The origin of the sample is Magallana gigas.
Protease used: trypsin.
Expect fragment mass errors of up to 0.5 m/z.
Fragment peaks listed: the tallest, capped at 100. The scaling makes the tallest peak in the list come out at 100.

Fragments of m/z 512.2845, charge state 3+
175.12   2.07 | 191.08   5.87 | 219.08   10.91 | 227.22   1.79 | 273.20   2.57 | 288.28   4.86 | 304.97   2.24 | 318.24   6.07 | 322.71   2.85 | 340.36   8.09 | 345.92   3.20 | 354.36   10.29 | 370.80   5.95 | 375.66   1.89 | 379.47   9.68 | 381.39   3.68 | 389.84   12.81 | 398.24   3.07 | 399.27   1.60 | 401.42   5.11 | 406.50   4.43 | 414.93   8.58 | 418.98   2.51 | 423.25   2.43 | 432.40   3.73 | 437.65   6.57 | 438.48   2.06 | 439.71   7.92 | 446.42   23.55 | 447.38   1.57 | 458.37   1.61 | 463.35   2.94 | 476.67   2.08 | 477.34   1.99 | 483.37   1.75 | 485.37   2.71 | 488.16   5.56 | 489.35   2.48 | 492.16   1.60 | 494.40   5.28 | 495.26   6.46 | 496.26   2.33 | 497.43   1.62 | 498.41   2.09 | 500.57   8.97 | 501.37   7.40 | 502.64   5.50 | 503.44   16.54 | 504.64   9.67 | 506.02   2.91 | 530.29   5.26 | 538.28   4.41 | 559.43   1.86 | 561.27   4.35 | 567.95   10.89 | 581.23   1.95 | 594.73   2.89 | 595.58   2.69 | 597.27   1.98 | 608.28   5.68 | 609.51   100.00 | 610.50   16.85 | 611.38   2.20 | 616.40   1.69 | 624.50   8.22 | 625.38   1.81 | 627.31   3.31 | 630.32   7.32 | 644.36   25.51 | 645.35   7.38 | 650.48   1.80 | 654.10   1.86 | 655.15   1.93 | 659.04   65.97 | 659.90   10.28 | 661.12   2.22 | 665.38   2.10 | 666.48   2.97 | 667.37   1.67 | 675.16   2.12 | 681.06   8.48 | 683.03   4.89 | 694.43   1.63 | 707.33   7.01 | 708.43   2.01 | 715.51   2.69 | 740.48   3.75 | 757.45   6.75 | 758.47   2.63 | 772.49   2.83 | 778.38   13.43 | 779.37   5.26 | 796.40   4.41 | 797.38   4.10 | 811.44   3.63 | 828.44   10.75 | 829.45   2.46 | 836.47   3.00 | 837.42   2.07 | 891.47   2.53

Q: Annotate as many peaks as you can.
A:
m/z 175.12: y1 +R
m/z 288.28: y2 +L
m/z 530.29: y4 +EL
m/z 644.36: y5 +N
m/z 757.45: y6 +I
m/z 379.47: y6^2+
m/z 828.44: y7 +A
m/z 414.93: y7^2+
m/z 608.28: b5
m/z 707.33: b6 +V
m/z 354.36: b6^2+
m/z 778.38: b7 +A
m/z 389.84: b7^2+
m/z 891.47: b8 +I
m/z 446.42: b8^2+
m/z 503.44: b9^2+ +N
m/z 567.95: b10^2+ +E
m/z 624.50: b11^2+ +L
m/z 681.06: b12^2+ +L
m/z 645.35: y5 isotope
m/z 708.43: b6 isotope
m/z 758.47: y6 isotope
m/z 779.37: b7 isotope
m/z 829.45: y7 isotope

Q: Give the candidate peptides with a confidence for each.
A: LHQNDVAINELLR
Confidence: 0.99

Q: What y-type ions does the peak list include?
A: y1, y2, y4, y5, y6 and y7.

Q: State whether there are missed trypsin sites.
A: None were missed.

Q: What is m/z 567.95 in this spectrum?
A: Assignment for m/z 567.95: b10^2+, i.e. the first 10 residues (LHQNDVAINE), charge 2+.